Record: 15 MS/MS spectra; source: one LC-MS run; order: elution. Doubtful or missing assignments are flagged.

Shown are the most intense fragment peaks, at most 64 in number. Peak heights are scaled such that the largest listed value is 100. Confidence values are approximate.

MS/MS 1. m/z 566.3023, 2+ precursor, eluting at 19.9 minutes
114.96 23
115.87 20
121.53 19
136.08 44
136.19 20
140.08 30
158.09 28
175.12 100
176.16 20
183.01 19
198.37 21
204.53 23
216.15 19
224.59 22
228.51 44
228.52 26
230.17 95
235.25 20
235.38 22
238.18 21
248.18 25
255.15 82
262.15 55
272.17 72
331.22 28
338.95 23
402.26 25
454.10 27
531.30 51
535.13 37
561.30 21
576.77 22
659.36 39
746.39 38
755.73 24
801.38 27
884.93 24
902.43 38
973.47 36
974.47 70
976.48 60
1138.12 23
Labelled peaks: no assignments
Possible identities: not identified

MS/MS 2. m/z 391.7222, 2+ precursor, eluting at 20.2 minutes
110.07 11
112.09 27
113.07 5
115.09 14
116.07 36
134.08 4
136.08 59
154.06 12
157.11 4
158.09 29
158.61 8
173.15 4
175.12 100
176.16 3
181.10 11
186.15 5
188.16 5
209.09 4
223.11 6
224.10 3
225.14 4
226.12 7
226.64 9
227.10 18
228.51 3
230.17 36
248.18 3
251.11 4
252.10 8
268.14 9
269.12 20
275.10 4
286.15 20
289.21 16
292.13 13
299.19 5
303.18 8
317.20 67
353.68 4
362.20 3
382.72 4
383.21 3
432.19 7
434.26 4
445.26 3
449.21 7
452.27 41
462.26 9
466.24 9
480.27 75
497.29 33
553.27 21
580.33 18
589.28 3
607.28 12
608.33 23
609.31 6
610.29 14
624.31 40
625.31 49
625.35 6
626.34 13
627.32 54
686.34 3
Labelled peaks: no assignments
Possible identities: unidentified

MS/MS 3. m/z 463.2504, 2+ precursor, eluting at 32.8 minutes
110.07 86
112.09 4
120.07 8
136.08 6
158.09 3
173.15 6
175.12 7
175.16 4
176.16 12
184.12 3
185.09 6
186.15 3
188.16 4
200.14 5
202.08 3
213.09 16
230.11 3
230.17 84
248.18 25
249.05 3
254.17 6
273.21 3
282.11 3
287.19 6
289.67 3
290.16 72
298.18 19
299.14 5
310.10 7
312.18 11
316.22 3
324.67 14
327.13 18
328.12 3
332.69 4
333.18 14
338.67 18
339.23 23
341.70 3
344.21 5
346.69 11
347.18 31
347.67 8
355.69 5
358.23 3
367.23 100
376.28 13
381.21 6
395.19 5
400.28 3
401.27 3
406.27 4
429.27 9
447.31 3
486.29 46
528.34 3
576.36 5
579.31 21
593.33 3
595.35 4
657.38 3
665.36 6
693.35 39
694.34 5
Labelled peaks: no assignments
Possible identities: no reliable match

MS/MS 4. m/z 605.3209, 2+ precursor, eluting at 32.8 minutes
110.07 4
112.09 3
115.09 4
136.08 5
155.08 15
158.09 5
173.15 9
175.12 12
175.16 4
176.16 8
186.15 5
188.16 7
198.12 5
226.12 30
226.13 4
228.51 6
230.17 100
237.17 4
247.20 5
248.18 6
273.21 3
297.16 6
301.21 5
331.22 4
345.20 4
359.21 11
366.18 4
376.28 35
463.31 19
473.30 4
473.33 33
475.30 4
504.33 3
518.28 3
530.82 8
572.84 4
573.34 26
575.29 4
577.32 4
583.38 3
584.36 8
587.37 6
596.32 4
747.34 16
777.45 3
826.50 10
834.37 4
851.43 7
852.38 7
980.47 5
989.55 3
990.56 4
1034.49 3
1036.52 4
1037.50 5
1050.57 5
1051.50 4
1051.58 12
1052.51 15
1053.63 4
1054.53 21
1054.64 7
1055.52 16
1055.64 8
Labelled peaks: no assignments
Possible identities: unidentified

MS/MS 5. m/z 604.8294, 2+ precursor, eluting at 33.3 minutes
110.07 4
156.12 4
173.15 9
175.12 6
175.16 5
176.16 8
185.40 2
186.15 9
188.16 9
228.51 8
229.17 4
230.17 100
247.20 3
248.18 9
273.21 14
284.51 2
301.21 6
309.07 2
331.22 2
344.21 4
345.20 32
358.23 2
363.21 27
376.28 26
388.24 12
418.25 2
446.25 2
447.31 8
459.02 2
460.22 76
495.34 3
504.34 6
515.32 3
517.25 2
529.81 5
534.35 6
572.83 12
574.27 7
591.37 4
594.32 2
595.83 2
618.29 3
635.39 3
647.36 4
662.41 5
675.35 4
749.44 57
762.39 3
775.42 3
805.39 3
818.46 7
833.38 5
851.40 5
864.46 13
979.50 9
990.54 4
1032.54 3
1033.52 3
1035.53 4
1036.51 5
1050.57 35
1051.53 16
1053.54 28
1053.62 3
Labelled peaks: 376.28 (y1), 447.31 (y2), 534.35 (y3), 635.39 (y4), 864.46 (y6), 345.20 (b1), 574.27 (b3), 833.38 (b6), 805.39 (a6), 595.83 (precursor-H2O++), 230.17 (whole tag)
Possible identities:
#1 (tmt)-DNDTSAK(tmt) (very low, 30%)
#2 (tmt)-DDNTSAK(tmt) (very low, 20%)
#3 another sequence or form (low, 50%)

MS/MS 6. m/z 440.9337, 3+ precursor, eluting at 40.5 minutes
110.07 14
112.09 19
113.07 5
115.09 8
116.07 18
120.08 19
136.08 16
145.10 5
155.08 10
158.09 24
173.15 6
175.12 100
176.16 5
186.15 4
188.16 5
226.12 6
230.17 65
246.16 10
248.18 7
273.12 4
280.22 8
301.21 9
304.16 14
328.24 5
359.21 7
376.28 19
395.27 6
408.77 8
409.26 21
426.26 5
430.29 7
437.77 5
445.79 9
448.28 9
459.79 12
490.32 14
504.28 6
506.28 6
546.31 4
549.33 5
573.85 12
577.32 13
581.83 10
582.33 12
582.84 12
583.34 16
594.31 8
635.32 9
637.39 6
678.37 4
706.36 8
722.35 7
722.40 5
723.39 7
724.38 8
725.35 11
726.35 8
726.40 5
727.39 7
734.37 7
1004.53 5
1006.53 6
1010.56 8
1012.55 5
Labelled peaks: 175.12 (y1), 504.28 (y4), 734.37 (y6), 409.26 (b3++), 459.79 (b4++), 573.85 (b6++), 158.09 (y1-NH3), 273.12 (y2-NH3), 112.09 (imm(R-NH3)), 230.17 (whole tag)
Possible identities:
#1 (tmt)-K(tmt)TETLDR (low, 45%)
#2 another sequence or form (low, 55%)

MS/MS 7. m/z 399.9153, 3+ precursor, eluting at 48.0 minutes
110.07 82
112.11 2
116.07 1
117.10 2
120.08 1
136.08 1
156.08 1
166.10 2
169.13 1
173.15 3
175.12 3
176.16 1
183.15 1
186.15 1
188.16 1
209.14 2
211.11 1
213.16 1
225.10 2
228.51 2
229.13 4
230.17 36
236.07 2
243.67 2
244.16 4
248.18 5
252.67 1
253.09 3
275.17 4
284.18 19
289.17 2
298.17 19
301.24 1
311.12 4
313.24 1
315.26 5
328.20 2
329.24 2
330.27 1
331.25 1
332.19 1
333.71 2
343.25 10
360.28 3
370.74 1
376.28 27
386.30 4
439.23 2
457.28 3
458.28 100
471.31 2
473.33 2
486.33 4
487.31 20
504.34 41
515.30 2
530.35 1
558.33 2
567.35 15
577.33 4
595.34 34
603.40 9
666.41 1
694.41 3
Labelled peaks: no assignments
Possible identities: none found

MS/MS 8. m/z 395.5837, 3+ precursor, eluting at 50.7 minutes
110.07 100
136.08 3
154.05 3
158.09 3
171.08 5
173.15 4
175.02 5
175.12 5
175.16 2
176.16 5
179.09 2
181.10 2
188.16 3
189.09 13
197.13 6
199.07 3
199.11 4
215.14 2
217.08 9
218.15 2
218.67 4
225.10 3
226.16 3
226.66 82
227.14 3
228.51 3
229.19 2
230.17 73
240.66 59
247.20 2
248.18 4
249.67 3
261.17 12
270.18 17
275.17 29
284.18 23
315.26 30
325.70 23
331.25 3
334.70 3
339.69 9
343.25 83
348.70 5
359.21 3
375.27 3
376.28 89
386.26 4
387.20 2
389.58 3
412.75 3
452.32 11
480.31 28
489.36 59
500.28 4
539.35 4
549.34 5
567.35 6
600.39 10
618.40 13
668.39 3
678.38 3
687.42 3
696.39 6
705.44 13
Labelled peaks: no assignments
Possible identities: no peptide assigned

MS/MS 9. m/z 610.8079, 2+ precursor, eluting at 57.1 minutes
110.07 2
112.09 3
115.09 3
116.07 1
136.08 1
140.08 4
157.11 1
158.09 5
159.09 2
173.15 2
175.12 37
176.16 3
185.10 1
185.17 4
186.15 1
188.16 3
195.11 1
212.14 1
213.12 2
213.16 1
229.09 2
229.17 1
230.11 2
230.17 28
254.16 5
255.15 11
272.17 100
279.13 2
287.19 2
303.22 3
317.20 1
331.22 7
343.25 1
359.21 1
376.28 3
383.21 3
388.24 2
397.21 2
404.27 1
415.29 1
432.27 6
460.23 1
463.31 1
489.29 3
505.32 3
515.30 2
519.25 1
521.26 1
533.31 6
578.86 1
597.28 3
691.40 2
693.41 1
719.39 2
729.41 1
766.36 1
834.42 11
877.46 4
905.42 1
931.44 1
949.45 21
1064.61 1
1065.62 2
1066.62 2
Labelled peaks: 175.12 (y1), 272.17 (y2), 331.22 (b1), 432.27 (b2), 533.31 (b3), 719.39 (b4), 834.42 (b5), 949.45 (b6), 157.11 (y1-H2O), 158.09 (y1-NH3), 254.16 (y2-H2O), 255.15 (y2-NH3), 515.30 (b3-H2O), 931.44 (b6-H2O), 303.22 (a1), 404.27 (a2), 505.32 (a3), 691.40 (a4), 112.09 (imm(R-NH3)), 159.09 (imm(W)), 230.17 (whole tag)
Possible identities:
#1 (tmt)-TTTWDDPR (fairly high, 90%)
Theoretical neutral mass: 1219.6036 Da
Precursor mass error: -1.9 ppm
Bond coverage: 7 of 7
From protein: E3 ubiquitin-protein ligase RSP5 (RSP5, P39940)
Order taken from the database: none

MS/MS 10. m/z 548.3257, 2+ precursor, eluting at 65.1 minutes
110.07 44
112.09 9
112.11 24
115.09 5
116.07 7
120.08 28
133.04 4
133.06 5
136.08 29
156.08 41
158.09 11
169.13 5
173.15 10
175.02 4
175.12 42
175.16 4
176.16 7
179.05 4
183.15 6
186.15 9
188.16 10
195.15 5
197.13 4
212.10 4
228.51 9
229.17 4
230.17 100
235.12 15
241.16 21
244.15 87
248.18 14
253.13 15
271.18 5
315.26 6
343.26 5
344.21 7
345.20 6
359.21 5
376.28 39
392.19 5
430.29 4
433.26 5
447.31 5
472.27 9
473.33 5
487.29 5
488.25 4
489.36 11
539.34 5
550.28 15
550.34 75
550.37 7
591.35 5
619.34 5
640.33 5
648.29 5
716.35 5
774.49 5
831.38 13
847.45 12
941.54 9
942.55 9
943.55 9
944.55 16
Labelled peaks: no assignments
Possible identities: no confident match

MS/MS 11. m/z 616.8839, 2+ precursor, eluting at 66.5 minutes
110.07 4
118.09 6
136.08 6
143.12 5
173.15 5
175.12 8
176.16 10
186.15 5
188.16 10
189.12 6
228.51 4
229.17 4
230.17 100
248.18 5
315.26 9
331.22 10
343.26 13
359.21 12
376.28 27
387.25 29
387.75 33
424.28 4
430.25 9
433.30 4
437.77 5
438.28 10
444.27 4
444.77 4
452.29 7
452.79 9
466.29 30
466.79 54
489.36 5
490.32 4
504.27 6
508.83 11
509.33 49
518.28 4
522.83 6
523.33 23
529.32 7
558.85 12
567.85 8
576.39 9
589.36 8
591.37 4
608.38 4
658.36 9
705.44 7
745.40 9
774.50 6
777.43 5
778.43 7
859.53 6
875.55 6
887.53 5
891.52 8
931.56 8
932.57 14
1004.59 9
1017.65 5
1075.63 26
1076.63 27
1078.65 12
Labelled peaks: 376.28 (y1), 433.30 (y2), 490.32 (y3), 591.37 (y4), 777.43 (y6), 343.26 (b1), 315.26 (a1), 230.17 (whole tag)
Possible identities:
#1 (tmt)-IIGETGGK(tmt) (fairly high, 85%)
#2 another sequence or form (very low, 15%)
Theoretical neutral mass: 1231.7542 Da
Precursor mass error: -0.8 ppm
Bond coverage: 6 of 7
From protein: Delta-1-pyrroline-5-carboxylate dehydrogenase, mitochondrial (PUT2, P07275)
Order taken from the database: G3-E4

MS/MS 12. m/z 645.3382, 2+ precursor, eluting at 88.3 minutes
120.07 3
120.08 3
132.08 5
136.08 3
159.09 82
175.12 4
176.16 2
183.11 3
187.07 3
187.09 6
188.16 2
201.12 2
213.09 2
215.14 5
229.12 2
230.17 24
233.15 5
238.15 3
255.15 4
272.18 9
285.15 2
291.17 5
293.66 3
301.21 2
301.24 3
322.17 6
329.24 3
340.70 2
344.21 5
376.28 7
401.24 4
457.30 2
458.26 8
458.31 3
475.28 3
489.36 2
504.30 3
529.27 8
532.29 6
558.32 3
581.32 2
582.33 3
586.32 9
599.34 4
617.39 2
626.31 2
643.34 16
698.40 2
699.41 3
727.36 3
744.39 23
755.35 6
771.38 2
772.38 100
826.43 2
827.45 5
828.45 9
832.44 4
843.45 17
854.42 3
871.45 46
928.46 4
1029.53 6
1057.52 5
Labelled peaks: no assignments
Possible identities: unknown

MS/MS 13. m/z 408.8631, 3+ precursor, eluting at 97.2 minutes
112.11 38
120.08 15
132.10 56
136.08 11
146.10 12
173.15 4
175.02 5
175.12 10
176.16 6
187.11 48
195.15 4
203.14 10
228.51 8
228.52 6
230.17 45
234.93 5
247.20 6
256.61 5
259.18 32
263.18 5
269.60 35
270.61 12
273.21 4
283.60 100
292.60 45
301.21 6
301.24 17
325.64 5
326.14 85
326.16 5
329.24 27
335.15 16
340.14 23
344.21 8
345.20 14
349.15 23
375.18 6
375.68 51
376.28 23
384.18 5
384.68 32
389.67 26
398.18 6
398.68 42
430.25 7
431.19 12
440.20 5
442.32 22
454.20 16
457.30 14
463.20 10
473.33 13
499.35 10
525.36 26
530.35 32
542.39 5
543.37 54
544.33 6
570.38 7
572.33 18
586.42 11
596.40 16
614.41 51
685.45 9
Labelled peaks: no assignments
Possible identities: no peptide assigned

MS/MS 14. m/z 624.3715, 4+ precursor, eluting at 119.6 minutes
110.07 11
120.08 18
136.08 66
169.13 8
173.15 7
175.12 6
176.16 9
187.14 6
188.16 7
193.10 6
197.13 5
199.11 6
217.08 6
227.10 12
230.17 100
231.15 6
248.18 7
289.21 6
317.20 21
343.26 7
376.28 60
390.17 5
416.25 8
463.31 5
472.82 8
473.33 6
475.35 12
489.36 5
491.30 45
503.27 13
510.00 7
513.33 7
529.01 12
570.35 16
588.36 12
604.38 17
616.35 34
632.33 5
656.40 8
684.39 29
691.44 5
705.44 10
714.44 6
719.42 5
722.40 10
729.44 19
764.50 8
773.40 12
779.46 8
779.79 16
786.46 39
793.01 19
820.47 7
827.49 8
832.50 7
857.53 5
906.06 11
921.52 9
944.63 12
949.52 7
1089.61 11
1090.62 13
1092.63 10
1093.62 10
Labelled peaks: no assignments
Possible identities: unknown
Several fragments fit a peptide of similar m/z: (tmt)-SEGLLGYTDTIDK(tmt) [z=3] - 376.28 (y1), 491.30 (y2), 503.27 (b3), 616.35 (b4), 705.44 (y4), 729.44 (b5), 786.46 (b6), 820.47 (y5), 949.52 (b7)

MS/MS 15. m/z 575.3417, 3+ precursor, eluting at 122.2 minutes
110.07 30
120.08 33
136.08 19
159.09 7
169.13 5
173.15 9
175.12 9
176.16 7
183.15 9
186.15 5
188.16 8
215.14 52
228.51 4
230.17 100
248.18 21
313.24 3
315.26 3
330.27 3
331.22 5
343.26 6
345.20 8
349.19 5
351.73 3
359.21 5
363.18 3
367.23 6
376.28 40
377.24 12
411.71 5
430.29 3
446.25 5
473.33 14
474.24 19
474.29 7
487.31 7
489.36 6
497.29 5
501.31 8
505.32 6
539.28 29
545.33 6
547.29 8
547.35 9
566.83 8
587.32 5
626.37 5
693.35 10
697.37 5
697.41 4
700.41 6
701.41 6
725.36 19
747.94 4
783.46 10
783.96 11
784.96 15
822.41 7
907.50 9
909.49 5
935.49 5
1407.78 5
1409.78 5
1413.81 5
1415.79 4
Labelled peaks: 376.28 (y1), 505.32 (y2), 909.49 (y6), 345.20 (b1), 351.73 (b2++), 501.31 (b5++), 487.31 (y2-H2O), 446.25 (y6-H2O++), 120.08 (imm(F)), 230.17 (whole tag)
Possible identities:
#1 (tmt)-DK(tmt)IGEFAEK(tmt) (fairly high, 85%)
#2 another sequence or form (very low, 15%)
Theoretical neutral mass: 1723.0125 Da
Precursor mass error: -5.3 ppm
Bond coverage: 6 of 8
From protein: 1-acyl-sn-glycerol-3-phosphate acyltransferase (SLC1, P33333)
Order taken from the database: G4-E5, F6-A7

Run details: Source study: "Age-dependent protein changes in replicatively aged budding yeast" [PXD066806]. Source organism: Saccharomyces cerevisiae. Nuclei isolated with a kit, bead-beaten in urea buffer, reduced, alkylated, methanol/chloroform precipitated, trypsin digested, C18 desalted, TMT labelled and pooled; nano C18 LC, 2 h gradient, Q Exactive HF-X, HCD MS2. Recorded for this sample: strain: BY4743 (diploid); material: isolated nuclei. The digest was prepared with trypsin.